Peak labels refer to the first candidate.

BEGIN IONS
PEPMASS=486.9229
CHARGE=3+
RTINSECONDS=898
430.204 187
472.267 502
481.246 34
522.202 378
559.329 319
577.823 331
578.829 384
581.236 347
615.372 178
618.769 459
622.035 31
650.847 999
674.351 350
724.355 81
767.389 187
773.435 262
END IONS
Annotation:
mz,ion
650.847,y12++
472.267,y9++
674.351,y6
577.823,y11-NH3++
559.329,y5
773.435,y7
767.389,b8-H2O
481.246,p-NH3+++
Proposed peptide: ASEEVVAVDNAARK
Estimated confidence: very likely, 90%
Chemical formula: C60H103N19O23; Precursor error: -0.4 ppm; From protein: alanine--glyoxylate transaminase (CHLRE_06g294650v5, A8JFJ2); Residues: 32-45; Observed mass: 1457.747 Da

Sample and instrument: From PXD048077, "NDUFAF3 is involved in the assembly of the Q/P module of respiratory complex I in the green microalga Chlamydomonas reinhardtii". Origin (species): Chlamydomonas reinhardtii. Conditions of this sample: material: purified mitochondria; extract: immunoprecipitation eluate. Proteins were digested with trypsin. Run on Q Exactive.